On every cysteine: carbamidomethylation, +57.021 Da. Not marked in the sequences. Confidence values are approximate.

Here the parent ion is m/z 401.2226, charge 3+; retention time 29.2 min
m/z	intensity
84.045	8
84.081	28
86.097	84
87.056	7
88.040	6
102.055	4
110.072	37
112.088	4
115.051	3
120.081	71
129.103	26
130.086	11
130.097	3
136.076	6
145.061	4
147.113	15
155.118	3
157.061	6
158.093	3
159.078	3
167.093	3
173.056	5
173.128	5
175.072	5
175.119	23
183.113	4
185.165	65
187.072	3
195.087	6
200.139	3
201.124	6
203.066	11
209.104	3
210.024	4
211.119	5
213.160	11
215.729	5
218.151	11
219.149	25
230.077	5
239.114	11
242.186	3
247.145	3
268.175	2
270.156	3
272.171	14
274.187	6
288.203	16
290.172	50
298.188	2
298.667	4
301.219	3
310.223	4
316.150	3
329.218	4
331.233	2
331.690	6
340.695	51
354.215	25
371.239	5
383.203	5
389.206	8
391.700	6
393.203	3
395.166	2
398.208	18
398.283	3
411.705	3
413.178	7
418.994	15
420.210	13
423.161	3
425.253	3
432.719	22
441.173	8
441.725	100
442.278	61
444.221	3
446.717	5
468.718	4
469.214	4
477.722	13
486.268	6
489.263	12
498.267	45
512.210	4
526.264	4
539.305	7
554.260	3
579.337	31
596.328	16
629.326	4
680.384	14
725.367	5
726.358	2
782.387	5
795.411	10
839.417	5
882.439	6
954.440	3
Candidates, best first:
1. KLSANDNQLAK (fairly high)
Chemical formula: C50H88N16O18; Monoisotopic mass: 1200.6463 Da; Matched intensity: 18%; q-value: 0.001; Protein's organism: Segatella baroniae; Observed mass: 1200.646 Da; Order taken from the database: K1-L2, A4-D6, N7-Q8
Fragment assignments: 84.045: Q-17 immonium | 84.081: K-17 immonium | 86.097: L/I immonium | 87.056: N immonium | 88.040: D immonium | 129.103: y(1)-18 | 130.086: y(1)-17 | 147.113: y(1) | 200.139: y(2)-18 | 201.124: y(2)-17 | 218.151: y(2) | 242.186: b(2) | 301.219: a(3) | 329.218: b(3) | 331.233: y(3) | 629.326: b(6) | 725.367: b(7)-18
Likely interfering peptide: FVDGGEGHQVR (3+), giving 175.119: y(1) | 247.145: b(2) | 274.187: y(2) | 539.305: y(4) | 596.328: y(5) | 782.387: y(7) | 839.417: y(8) | 954.440: y(9)

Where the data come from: Organism(s): Segatella baroniae B14. Recorded for this sample: strain: B14; material: cells; medium: M2-B. Proteins were cut into peptides with trypsin. The peptide ions were fragmented by HCD; the mass spectrometer was Q Exactive HF.